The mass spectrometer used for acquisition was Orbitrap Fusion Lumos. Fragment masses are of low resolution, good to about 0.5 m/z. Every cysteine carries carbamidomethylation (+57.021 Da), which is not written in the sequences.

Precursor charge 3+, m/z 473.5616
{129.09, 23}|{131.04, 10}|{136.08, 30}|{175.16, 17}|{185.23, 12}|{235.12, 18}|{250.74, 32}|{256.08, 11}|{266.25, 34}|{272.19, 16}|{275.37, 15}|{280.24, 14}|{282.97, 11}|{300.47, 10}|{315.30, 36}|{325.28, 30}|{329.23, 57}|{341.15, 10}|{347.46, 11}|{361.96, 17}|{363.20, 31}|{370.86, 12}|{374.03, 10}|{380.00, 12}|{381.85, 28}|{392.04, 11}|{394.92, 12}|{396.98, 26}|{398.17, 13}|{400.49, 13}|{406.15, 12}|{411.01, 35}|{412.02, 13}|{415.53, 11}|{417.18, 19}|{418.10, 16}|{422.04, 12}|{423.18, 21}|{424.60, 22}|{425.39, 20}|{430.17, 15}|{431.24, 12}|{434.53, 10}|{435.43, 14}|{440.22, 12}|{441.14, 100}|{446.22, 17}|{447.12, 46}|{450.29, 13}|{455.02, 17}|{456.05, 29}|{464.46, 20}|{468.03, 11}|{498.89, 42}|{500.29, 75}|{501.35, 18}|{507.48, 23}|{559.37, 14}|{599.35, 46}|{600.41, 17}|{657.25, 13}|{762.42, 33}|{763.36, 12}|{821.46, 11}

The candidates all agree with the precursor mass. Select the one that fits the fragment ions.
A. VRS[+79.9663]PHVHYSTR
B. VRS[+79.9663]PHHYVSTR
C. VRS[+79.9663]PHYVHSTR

Option: C; peptide: VRS[+79.9663]PHYVHSTR.

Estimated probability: 99%
Assignments: 136.08 = imm(Y); 175.16 = y1; 250.74 = y4++; 280.24 = b5-H3PO4++; 300.47 = y5++ or y7+++; 325.28 = b3-H3PO4; 329.23 = b5++; 363.20 = y3; 381.85 = y6++; 406.15 = b3-NH3; 411.01 = b6++; 423.18 = b3; 441.14 = prec-H3PO4+++; 450.29 = y7++; 498.89 = y8++; 500.29 = y4; 501.35 = y4 isotope; 559.37 = b5-H3PO4; 599.35 = y5; 600.41 = y5 isotope; 657.25 = b5; 762.42 = y6; 763.36 = y6 isotope; 821.46 = b7-H3PO4